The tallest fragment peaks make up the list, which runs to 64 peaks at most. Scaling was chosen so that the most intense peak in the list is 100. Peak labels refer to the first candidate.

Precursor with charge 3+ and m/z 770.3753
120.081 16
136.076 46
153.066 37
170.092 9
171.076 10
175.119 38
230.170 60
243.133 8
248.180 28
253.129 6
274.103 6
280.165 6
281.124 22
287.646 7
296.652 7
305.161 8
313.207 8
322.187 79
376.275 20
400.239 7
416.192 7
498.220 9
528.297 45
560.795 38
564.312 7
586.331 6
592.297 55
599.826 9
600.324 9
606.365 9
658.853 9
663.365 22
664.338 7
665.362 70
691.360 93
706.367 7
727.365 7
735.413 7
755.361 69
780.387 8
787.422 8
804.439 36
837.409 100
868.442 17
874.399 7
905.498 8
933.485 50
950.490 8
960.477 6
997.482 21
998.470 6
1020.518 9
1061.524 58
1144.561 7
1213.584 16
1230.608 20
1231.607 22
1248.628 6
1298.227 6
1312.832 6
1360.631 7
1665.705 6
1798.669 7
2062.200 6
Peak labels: {"immonium F": 120.081, "immonium Y": 136.076, "y1": 175.119, "cleaved tag": 230.170, "int LE": 243.133, "int GDT": 274.103, "y2-NH3": 305.161, "y2": 322.187, "b2-CH4SO": 400.239, "b3-CH4SO": 528.297, "y4": 564.312, "b3": 592.297, "y5": 665.362, "b4-CH4SO": 691.360, "a4": 727.365, "b4": 755.361, "y6": 780.387, "b5-CH4SO": 804.439, "y7": 837.409, "b5": 868.442, "b6-CH4SO": 933.485, "y8": 950.490, "b6": 997.482, "b7-CH4SO": 1020.518, "y9-NH3": 1061.524, "y11-CH4SO": 1248.628}
Peptide matches:
* [+229.1629]-M[+15.9949]SQYLESM[+15.9949]QIGDTIEFR (prob. 90%)
Calculated monoisotopic mass: 2308.0918 Da
Error: +5.3 ppm
Bond coverage: 11 of 16
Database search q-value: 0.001
From protein: NADH-cytochrome b5 reductase 3 (CYB5R3, P00387)
Observed mass: 2308.104 Da
Residues the ladder does not order: M1-Q3, S7-Q9, I14-E15

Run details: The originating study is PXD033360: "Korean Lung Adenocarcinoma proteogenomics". The sample was obtained from Homo sapiens. The protease here was trypsin. Setup: Q Exactive, HCD.